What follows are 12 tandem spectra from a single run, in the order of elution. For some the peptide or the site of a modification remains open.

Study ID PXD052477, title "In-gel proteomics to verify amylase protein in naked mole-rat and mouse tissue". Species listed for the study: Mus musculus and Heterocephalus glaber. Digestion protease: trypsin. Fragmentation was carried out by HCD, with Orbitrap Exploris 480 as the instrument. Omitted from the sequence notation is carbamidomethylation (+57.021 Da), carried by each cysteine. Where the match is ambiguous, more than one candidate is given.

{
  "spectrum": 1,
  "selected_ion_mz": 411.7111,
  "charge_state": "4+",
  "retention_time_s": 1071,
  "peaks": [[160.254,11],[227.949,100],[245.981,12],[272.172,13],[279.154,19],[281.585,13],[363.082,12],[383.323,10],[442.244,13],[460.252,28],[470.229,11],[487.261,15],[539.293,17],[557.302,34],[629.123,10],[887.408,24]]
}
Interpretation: GKKEAEDELSPSTPR
Conf.: 0.90
Other contenders: none in contention
Modified residues: none | Bonds covered: 4 of 14 | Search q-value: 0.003 | Protein: Lon protease homolog, mitochondrial (Lonp1, A0AAX6Q385) | Organism: Heterocephalus glaber
Fragment matches: 272.172 is y2; 460.252 is y4; 557.302 is y5; 279.154 is y5++; 887.408 is b8; 442.244 is y4-H2O; 539.293 is y5-H2O

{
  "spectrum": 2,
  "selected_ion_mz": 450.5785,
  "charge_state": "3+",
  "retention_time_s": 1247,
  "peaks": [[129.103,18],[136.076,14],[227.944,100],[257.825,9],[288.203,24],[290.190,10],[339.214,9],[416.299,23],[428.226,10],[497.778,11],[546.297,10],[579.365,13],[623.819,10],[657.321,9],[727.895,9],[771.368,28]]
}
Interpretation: EIREGADYKLR
Conf.: 0.90
Other contenders: none in contention
Modified residues: none | Bonds covered: 3 of 10 | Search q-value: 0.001
Fragment matches: 288.203 is y2; 416.299 is y3; 579.365 is y4; 290.190 is y4++; 771.368 is b7; 136.076 is imm(Y)

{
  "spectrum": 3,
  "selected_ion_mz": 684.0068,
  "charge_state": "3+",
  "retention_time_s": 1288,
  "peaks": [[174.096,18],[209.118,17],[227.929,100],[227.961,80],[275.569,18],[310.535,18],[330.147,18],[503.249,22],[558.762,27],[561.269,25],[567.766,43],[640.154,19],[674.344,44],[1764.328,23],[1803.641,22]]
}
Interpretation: (-17.03)-QAGRGHSEAKEEILEEQR
Conf.: 0.60
Other contenders: none in contention
Fragment matches: 561.269 is y4; 674.344 is y5; 503.249 is b10++; 567.766 is b11++; 558.762 is b11-H2O++

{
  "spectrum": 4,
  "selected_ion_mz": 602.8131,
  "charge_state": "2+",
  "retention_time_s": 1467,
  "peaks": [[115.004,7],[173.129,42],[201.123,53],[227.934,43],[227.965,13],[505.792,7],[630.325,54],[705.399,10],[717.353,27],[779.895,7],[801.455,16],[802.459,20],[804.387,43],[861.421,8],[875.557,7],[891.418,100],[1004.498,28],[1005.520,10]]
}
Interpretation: SLISSSPSSPSR
Conf.: 0.90
Other contenders: none in contention
Modified residues: none | Bonds covered: 5 of 11 | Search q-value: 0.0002
Fragment matches: 630.325 is y6; 717.353 is y7; 804.387 is y8; 891.418 is y9; 1004.498 is y10; 201.123 is b2; 173.129 is a2

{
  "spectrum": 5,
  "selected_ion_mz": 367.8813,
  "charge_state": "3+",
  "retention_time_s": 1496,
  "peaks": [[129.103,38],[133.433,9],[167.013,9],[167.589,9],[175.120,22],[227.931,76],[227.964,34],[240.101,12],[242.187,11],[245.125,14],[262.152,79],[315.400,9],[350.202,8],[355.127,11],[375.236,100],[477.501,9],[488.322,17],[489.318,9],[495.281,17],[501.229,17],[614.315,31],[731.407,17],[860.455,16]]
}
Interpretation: IKEQDLISR
Conf.: 0.99
Other contenders: none in contention
Modified residues: none | Bonds covered: 6 of 8 | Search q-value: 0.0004 | Protein: Titin (GW7_13516, G5B0U1) | Organism: Heterocephalus glaber
Fragment matches: 175.120 is y1; 262.152 is y2; 375.236 is y3; 488.322 is y4; 731.407 is y6; 860.455 is y7; 242.187 is b2; 614.315 is b5; 245.125 is y2-NH3; 501.229 is int. KEQD

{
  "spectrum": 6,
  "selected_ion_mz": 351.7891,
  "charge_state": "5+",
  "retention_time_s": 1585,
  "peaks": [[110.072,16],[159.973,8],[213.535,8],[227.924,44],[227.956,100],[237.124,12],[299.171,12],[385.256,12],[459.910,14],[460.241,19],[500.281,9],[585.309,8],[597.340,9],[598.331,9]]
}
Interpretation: ITYHAHLQGHPDLPR
Conf.: 0.80
Other contenders: LTYHAHLQGHPDLPR 0.10
Fragment matches for the leading candidate: 385.256 is y3; 500.281 is y4; 597.340 is y5; 299.171 is y5++; 460.241 is y8++; 585.309 is y10++; 459.910 is y12+++; 110.072 is imm(H)

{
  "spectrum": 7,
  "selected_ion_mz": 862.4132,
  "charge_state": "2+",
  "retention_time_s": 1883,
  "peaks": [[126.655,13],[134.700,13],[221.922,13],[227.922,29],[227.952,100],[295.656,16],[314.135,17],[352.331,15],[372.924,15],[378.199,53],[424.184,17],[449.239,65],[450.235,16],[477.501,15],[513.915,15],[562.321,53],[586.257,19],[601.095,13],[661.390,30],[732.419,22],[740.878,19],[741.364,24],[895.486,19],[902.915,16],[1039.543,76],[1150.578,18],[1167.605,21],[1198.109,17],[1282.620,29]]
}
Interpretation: DAGPTDQGSYAVIAGSSK
Conf.: 0.99
Other contenders: none in contention
Modified residues: none | Bonds covered: 10 of 17 | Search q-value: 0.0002 | Protein: Myosin-binding protein C, cardiac-type (Mybpc3, A0AAX6QX15) | Organism: Heterocephalus glaber
Fragment matches: 378.199 is y4; 449.239 is y5; 562.321 is y6; 661.390 is y7; 732.419 is y8; 895.486 is y9; 1039.543 is y11; 1167.605 is y12; 1282.620 is y13; 740.878 is y15++; 1150.578 is y12-NH3; 424.184 is b5-H2O; 314.135 is int. PTD

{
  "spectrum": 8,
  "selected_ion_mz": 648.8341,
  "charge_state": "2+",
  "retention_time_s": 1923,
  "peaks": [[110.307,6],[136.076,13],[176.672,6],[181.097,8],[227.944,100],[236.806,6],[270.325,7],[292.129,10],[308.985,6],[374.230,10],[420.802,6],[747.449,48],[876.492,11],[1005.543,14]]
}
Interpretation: YQEEPPAPLPR
Conf.: 0.90
Other contenders: none in contention
Modified residues: none | Bonds covered: 3 of 10 | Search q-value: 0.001
Fragment matches: 747.449 is y7; 374.230 is y7++; 876.492 is y8; 1005.543 is y9; 292.129 is b2; 136.076 is imm(Y)

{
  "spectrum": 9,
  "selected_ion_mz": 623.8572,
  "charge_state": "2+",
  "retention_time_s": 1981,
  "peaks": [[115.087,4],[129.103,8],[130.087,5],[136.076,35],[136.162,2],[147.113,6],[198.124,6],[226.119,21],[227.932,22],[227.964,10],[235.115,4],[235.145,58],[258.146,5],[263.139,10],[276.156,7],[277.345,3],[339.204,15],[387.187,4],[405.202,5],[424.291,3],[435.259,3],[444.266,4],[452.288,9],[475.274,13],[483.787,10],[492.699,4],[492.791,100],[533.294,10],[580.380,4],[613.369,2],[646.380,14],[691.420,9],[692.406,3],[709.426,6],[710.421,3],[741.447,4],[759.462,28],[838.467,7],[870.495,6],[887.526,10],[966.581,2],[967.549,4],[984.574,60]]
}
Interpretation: YVPQLLKEEK
Conf.: 0.99
Other contenders: none in contention
Modified residues: none | Bonds covered: 8 of 9 | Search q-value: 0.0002
Fragment matches: 147.113 is y1; 276.156 is y2; 405.202 is y3; 533.294 is y4; 646.380 is y5; 759.462 is y6; 887.526 is y7; 444.266 is y7++; 984.574 is y8; 492.791 is y8++; 263.139 is b2; 129.103 is y1-H2O; 130.087 is y1-NH3; 258.146 is y2-H2O; 387.187 is y3-H2O; 741.447 is y6-H2O; 870.495 is y7-NH3; 435.259 is y7-H2O++; 967.549 is y8-NH3; 483.787 is y8-H2O++; 235.145 is a2; 198.124 is int. PQ-CO; 226.119 is int. PQ; 339.204 is int. PQL; 452.288 is int. PQLL; 580.380 is int. PQLLK; 709.426 is int. PQLLKE; 136.076 is imm(Y)

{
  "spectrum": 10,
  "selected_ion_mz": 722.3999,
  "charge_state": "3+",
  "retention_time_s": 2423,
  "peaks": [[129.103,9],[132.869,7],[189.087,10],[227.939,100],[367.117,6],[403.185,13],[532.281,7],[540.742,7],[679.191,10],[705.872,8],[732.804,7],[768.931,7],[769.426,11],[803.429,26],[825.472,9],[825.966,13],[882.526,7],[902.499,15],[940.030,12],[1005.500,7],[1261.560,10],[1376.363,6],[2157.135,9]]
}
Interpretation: TSVDIIKTGGYKVSALEVER
Conf.: 0.90
Other contenders: none in contention
Modified residues: none | Bonds covered: 7 of 19 | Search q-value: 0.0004
Fragment matches: 532.281 is y4; 803.429 is y7; 902.499 is y8; 768.931 is y14++; 825.472 is y15++; 189.087 is b2; 403.185 is b4; 769.426 is y14++ M+1; 825.966 is y15++ M+1

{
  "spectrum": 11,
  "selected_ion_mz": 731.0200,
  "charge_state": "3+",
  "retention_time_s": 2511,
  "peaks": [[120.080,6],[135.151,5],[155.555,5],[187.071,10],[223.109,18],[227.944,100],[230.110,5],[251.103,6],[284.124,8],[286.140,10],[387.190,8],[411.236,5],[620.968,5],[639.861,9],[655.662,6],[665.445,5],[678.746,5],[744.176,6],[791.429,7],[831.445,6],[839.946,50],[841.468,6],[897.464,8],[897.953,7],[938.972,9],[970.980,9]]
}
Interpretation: SYM(+15.99)DPSTDERLSYTQLLR
Conf.: 0.90
Other contenders: none in contention
Modified residues: oxidation on M3 | Bonds covered: 5 of 17 | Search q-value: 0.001
Fragment matches: 639.861 is y10++; 791.429 is y13++; 839.946 is y14++; 897.464 is y15++; 970.980 is y16++; 251.103 is b2; 831.445 is y14-NH3++; 223.109 is a2; 286.140 is int. PST

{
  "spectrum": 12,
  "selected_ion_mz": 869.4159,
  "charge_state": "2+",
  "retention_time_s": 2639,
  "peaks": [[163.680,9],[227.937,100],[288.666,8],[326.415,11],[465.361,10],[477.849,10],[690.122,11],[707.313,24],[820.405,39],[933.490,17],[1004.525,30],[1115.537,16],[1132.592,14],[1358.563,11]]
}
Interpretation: GFGTNEQAIIDCLGSR
Conf.: 0.90
Other contenders: none in contention
Modified residues: only the fixed ones | Bonds covered: 5 of 15 | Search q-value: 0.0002
Fragment matches: 707.313 is y6; 820.405 is y7; 933.490 is y8; 1004.525 is y9; 1132.592 is y10